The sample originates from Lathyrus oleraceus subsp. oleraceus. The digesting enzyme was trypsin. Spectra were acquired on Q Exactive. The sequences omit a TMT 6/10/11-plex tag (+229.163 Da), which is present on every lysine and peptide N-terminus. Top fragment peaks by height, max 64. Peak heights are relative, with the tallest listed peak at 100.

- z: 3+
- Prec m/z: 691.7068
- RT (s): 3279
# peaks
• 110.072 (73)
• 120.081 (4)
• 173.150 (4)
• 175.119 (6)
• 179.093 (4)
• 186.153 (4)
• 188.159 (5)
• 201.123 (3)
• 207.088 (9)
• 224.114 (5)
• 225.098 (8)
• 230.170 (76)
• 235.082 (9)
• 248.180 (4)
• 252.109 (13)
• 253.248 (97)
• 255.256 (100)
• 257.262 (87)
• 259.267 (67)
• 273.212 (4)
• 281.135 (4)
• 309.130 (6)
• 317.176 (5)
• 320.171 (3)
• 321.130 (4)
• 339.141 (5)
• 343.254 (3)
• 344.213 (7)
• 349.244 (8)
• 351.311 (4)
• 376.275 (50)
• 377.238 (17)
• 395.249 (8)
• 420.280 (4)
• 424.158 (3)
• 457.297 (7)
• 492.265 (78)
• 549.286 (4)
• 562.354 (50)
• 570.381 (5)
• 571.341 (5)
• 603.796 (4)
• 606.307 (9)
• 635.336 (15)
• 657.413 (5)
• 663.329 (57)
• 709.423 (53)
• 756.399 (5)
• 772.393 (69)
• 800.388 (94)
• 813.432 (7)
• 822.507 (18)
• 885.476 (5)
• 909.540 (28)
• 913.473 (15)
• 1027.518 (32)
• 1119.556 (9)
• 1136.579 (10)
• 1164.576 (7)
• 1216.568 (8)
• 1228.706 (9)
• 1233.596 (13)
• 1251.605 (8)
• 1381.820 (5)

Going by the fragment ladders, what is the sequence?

Precursor record: m/z 691.7068 | charge 3+ | neutral mass 2072.099 Da.

y ladder from the C-terminus, baseline water + proton = 19.018:
y1 376.275: +357.257 = K(+229.16)
y2 562.354: +186.079 = W
y3 709.423: +147.069 = F
y4 822.507: +113.084 = L/I
y5 909.540: +87.033 = S
The gap from the last y ion to the whole peptide (MH+) is 1163.57, which corresponds to a stretch that the mass alone does not identify

b-ion series, N-terminus onward, starting at 1.007 (a proton):
b1 377.238: +376.231 = F with the terminal +229.16
b2 492.265: +115.027 = a gap consistent with D
b3 549.286: +57.021 = G
b4 606.307: +57.021 = G
b5 663.329: +57.022 = G
b6 800.388: +137.059 = H
b7 913.473: +113.085 = L/I
b8 1027.518: +114.045 = N
b9 1164.576: +137.058 = H
b10 1251.605: +87.029 = S

From these steps alone: F[gap 115.027]GGGHLNHSLFWK. L stands for leucine or isoleucine, which have the same mass.

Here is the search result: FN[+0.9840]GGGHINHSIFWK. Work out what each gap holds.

- N[+0.9840]: calculated 115.027, observed 115.027
The whole peptide comes to 2072.100 Da, against 2072.099 measured.

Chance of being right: 99%
Ion assignments:
376.275 y1
562.354 y2
709.423 y3
822.507 y4
909.540 y5
377.238 b1
492.265 b2
549.286 b3
606.307 b4
663.329 b5
800.388 b6
913.473 b7
1027.518 b8
1164.576 b9
1251.605 b10
1233.596 b10-H2O
349.244 a1
635.336 a5
772.393 a6
885.476 a7
1136.579 a9
201.123 int SI
207.088 int HS-H2O
224.114 int NH-CO
225.098 int HS
252.109 int NH
309.130 int GGGH
321.130 int NHS-H2O
339.141 int NHS
110.072 immonium H
120.081 immonium F
230.170 intact tag